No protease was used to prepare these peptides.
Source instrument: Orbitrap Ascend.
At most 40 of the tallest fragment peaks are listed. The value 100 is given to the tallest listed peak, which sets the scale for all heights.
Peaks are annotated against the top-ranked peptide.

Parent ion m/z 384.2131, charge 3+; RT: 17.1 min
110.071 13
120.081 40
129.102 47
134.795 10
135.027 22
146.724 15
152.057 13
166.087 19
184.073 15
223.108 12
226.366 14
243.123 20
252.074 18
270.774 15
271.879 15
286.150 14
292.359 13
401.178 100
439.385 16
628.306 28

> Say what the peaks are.
166.087 = y1, 286.150 = b2, 401.178 = b3, 628.306 = b5, 120.081 = imm. F

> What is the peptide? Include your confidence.
  REDVQKKTF	0.95

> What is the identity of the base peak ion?
The identity of the m/z 401.178 peak is b3: the first 3 residues (RED), charge 1+.

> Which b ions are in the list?
b2, b3 and b5.

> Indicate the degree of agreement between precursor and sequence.
By calculation the m/z is 384.2120, which means an error of +2.8 ppm.

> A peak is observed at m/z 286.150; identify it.
The identity of the m/z 286.150 peak is b2: the first 2 residues (RE), charge 1+.